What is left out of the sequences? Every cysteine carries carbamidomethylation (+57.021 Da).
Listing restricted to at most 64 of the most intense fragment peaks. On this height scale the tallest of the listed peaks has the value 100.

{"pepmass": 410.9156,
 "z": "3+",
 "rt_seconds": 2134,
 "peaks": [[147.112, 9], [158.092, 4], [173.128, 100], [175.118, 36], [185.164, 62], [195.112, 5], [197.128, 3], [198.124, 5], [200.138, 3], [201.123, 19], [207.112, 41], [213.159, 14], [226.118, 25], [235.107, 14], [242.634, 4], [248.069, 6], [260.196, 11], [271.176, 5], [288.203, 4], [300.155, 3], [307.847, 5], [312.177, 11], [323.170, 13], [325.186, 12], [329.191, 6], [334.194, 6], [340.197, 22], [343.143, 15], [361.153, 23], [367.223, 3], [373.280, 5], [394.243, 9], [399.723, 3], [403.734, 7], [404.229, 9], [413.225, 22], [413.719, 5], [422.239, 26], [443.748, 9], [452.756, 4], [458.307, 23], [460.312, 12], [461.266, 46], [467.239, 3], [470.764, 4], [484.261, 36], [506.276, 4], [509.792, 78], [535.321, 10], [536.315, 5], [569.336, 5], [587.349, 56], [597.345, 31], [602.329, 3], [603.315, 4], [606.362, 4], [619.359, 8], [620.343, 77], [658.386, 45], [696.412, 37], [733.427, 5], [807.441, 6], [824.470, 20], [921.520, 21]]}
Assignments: 509.792 [y9++], 185.164 [a2], 461.266 [y8++], 696.412 [y6], 484.261 [y4], 175.118 [y1], 597.345 [y5], 422.239 [int. VPPQ], 226.118 [int. PQ], 413.225 [y3], 340.197 [y6-NH3++], 921.520 [y8], 824.470 [y7], 213.159 [b2], 323.170 [int. PPQ], 325.186 [int. PQV], 312.177 [y2], 535.321 [b5], 404.229 [y7-NH3++], 403.734 [y7-H2O++], 807.441 [y7-NH3], 307.847 [y8+++], 195.112 [int. PP], 198.124 [int. PQ-CO], 606.362 [int. PPQVLA], 452.756 [y8-NH3++], 158.092 [y1-NH3], 242.634 [y4++], 467.239 [y4-NH3], 197.128 [int. VP]
Top candidate: LVPPQVLATHR
Posterior probability: 0.99
Could also be: n/a
PTMs: none
Specificity: one end was not made by the enzyme

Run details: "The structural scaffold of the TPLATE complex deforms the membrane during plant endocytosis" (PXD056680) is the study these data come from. The biological source of the sample is Arabidopsis thaliana. Digest: trypsin.